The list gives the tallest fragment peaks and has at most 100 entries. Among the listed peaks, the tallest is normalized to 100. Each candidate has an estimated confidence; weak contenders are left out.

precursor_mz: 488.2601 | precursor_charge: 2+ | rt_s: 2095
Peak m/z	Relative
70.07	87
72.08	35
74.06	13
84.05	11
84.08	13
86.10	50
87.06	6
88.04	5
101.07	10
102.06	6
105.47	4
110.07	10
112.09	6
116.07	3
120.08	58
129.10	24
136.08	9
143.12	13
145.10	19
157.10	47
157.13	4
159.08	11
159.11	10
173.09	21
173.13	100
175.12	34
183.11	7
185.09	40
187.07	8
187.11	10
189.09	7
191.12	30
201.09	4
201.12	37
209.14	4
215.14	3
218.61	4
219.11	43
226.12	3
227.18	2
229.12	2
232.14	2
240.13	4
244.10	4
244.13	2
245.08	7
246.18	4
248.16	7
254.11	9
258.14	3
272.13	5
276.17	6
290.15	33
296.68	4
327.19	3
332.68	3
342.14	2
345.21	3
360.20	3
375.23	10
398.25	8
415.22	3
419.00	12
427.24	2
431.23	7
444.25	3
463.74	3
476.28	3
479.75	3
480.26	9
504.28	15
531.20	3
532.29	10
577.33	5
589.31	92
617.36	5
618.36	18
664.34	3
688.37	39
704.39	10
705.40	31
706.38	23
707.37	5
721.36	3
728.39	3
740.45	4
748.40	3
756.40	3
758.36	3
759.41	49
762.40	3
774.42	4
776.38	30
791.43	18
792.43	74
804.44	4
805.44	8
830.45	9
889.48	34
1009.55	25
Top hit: SPSSIEVTR
Confidence in the match: 0.99
Elemental formula: C40H70N12O16; Theoretical neutral mass: 974.5033 Da; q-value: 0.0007; Protein's organism: Homo sapiens; Observed mass: 974.506 Da; Stretches of unproven order: S1-P2
What each peak is: 175.12 y1, 276.17 y2, 375.23 y3, 504.28 y4, 617.36 y5, 704.39 y6, 791.43 y7, 185.09 b2, 272.13 b3, 254.11 b3-H2O, 157.10 a2, 244.13 a3, 70.07 Imm-P, 72.08 Imm-V, 74.06 Imm-T, 84.05 Imm-E-H2O, 86.10 Imm-L/I, 102.06 Imm-E, 112.09 Imm-R-NH3

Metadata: Sample: Homo sapiens. Peptides analyzed as is, no protease digest. Recorded on orbitrap.